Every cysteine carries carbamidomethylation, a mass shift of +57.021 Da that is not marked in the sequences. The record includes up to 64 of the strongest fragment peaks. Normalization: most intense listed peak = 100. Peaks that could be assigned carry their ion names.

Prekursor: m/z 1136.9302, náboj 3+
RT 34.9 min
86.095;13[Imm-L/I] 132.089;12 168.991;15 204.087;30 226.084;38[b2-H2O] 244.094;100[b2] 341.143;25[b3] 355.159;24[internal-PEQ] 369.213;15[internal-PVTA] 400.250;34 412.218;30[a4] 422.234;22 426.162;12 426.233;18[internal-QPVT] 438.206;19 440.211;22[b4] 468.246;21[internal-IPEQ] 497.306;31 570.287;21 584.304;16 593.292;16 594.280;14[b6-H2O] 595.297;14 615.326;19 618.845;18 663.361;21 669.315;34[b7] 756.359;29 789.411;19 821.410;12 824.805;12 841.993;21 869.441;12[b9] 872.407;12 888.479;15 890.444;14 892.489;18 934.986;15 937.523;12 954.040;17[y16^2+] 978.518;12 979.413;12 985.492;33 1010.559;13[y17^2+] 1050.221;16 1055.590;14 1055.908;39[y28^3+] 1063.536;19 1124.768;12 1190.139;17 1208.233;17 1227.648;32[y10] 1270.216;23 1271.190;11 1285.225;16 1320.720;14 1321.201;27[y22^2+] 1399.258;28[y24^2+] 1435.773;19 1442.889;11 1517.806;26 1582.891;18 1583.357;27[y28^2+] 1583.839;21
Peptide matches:
#1 DQPVTAGVTYVEQ[Deamidated]IPEQIVIPFTDHIAWLK	75%
Precursor neutral mass: 3407.769 Da

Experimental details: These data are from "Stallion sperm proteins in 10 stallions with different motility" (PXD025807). In terms of species, the sample is from Equus caballus. Peptides were generated by digestion with trypsin. The fragmentation method was CID.